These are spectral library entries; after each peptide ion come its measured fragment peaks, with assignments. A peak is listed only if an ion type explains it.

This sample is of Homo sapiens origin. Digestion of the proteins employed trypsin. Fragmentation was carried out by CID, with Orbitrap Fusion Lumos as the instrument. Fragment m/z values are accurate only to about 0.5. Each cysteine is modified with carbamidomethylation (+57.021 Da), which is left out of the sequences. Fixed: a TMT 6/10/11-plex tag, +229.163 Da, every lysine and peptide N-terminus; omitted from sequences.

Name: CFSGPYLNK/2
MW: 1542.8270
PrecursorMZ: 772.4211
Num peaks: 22
359.16 24 y1-NH3
362.23 37 a1
376.22 100 y1
377.24 24 y1 isotope
390.13 67 b1
490.32 69 y2
491.28 25 y2 isotope
509.26 42 a2
537.22 53 b2
538.22 26 b2 isotope
596.37 24 a3
603.40 31 y3
624.28 84 b3
625.30 45 b3 isotope
681.30 61 b4
863.53 61 y5
920.53 57 y6
941.38 29 b6
1007.55 70 y7
1054.48 23 b7
1154.54 35 y8
1168.58 26 b8
Confidence: 99%